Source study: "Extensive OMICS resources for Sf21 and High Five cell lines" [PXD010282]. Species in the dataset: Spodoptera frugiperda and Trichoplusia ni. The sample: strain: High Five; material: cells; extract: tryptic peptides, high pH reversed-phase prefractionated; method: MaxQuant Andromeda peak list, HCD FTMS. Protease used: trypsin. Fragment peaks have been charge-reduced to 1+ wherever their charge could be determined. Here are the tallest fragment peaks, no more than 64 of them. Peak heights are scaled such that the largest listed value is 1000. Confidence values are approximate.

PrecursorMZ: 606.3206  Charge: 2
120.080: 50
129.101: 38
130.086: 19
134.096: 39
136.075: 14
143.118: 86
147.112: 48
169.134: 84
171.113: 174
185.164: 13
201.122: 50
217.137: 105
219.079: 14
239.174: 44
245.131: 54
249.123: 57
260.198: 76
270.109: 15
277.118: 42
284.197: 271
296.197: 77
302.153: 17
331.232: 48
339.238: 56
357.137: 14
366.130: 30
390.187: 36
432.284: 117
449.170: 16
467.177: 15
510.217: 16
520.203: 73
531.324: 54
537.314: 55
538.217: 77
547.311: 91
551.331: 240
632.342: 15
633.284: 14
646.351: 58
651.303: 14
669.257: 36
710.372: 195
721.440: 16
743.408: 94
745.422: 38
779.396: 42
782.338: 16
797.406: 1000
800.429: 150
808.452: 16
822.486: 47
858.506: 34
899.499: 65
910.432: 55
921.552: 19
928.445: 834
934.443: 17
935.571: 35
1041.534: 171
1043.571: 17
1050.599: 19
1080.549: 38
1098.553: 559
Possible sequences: {"LGLMSYDTALK": 0.99}
Mods: none; Formula: C54H90N12O17S; Calculated monoisotopic mass: 1210.6268 Da; Share of listed intensity explained: 70%; Bonds covered: 10 of 10; Organism: Trichoplusia ni; Precursor neutral mass: 1210.627 Da; Residues the ladder does not order: none
Ion assignments: 797.406 y7, 928.445 y8, 1098.553 y10, 284.197 b3, 710.372 y6, 171.113 b2, 1041.534 y9, 432.284 y4, 217.137 internal LM-CO, 547.311 y5, 143.118 a2, 260.198 y2, 910.432 y8-H2O, 245.131 internal LM, 147.112 y1, 331.232 y3, 779.396 y7-H2O, 129.101 y1-H2O, 1080.549 y10-H2O, 366.130 internal SYD, 130.086 y1-NH3, 302.153 internal GLM, 934.443 b9-H2O, 467.177 internal SYDT, 136.075 Imm-Y, 219.079 internal MS